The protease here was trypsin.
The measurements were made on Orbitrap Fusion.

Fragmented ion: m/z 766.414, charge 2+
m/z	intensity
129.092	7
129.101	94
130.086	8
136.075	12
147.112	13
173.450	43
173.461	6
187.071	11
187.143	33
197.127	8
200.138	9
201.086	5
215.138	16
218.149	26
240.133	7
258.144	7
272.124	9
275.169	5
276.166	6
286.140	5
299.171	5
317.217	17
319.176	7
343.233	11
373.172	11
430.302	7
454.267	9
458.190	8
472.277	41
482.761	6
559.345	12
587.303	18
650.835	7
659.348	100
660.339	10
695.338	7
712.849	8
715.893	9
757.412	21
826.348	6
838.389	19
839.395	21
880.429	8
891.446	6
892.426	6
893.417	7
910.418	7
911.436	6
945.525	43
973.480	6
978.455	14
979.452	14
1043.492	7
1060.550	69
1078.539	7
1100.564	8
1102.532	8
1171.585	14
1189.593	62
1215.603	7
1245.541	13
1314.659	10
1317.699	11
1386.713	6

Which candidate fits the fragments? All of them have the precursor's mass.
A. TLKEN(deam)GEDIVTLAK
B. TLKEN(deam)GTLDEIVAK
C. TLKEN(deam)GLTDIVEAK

Choice B (TLKEN(deam)GTLDEIVAK). Counting the matched b and y ions gives 14 for A, 19 for B and 16 for C.

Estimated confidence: 0.99
Peak assignments: 147.112 -> y1; 218.149 -> y2; 317.217 -> y3; 430.302 -> y4; 559.345 -> y5; 945.525 -> y9; 1060.550 -> y10; 1189.593 -> y11; 1317.699 -> y12; 659.348 -> y12²⁺; 715.893 -> y13²⁺; 215.138 -> b2; 343.233 -> b3; 472.277 -> b4; 587.303 -> b5; 973.480 -> b9; 1102.532 -> b10; 1215.603 -> b11; 1314.659 -> b12; 129.101 -> y1-H2O; 130.086 -> y1-NH3; 200.138 -> y2-H2O; 1171.585 -> y11-H2O; 650.835 -> y12-NH3²⁺; 197.127 -> b2-H2O; 454.267 -> b4-H2O; 187.143 -> a2; 757.412 -> precursor-H2O²⁺; 240.133 -> int KE-H2O; 258.144 -> int KE; 373.172 -> int KEN(deam)